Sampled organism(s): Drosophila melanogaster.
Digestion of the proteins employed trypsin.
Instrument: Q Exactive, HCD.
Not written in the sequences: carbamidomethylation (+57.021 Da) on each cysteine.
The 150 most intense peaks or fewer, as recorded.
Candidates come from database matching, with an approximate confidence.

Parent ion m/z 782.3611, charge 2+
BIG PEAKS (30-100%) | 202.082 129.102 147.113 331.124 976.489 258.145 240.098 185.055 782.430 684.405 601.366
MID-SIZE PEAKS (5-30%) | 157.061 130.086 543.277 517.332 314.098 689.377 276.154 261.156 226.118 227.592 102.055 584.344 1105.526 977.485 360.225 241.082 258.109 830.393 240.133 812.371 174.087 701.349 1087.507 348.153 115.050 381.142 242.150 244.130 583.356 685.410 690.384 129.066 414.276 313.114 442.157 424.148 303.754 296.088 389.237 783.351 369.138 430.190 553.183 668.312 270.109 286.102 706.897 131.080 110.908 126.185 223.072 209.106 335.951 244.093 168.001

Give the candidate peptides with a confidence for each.
SNEQEGTEGDKIEK
Est. probability: 0.99

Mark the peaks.
* 147.113 = y_1
* 276.154 = y_2
* 389.237 = y_3
* 517.332 = y_4
* 689.377 = y_6
* 976.489 = y_9
* 1105.526 = y_10
* 202.082 = b_2
* 331.124 = b_3
* 129.102 = y_1-H2O
* 130.086 = y_1-NH3
* 258.145 = y_2-H2O
* 1087.507 = y_10-H2O
* 185.055 = b_2-NH3
* 313.114 = b_3-H2O
* 314.098 = b_3-NH3
* 442.157 = b_4-NH3
* 174.087 = a_2
* 244.093 = internal-NE
* 244.130 = internal-DK
* 430.190 = internal-EGDK
* 102.055 = Imm-E
* 690.384 = y_6+i
* 977.485 = y_9+i

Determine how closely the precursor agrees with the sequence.
Theory gives m/z 782.3603; the error is then +1.0 ppm.

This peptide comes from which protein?
Failed axon connections (fax, Q95RI5), residues 382 to 395; the same sequence is also encoded elsewhere (other genes: 1).

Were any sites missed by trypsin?
No cut occurred after K11, so the count is 1.

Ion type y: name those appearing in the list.
y1, y2, y3, y4, y6, y9 and y10.